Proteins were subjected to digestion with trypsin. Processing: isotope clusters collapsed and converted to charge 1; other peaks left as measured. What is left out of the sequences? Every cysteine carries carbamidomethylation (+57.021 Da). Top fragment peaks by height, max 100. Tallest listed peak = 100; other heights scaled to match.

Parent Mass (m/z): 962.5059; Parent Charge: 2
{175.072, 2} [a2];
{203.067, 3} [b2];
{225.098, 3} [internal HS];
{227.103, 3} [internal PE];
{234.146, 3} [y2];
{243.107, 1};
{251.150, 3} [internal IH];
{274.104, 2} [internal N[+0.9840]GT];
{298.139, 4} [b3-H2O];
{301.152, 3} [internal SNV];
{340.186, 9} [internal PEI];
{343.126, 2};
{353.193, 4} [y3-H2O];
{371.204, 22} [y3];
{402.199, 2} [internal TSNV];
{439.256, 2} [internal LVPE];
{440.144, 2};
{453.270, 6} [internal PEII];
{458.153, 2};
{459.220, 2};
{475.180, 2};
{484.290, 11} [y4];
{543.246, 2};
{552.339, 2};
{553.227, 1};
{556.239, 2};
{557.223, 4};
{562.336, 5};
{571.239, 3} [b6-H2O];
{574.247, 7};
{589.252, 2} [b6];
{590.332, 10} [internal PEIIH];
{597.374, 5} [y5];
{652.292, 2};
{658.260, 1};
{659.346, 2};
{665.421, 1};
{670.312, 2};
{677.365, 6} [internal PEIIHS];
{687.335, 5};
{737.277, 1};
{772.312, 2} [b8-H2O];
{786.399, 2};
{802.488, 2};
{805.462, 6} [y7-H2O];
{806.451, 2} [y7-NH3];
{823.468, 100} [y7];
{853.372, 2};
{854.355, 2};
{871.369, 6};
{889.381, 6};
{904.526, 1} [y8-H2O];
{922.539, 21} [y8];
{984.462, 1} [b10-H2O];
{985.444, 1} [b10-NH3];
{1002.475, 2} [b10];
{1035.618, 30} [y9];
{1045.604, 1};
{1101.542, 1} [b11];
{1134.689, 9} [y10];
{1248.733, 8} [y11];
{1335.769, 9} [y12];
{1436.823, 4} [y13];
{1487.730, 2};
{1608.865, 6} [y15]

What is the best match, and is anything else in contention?
DSLN[+0.9840]GTSNVLVPEIIHSK 0.95

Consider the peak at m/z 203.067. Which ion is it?
m/z 203.067 is due to b2, that is, the first 2 residues (DS), charge 1+.

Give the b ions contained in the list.
b2, b6, b10 and b11.

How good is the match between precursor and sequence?
A theoretical m/z of 962.5047 puts the error at +1.2 ppm.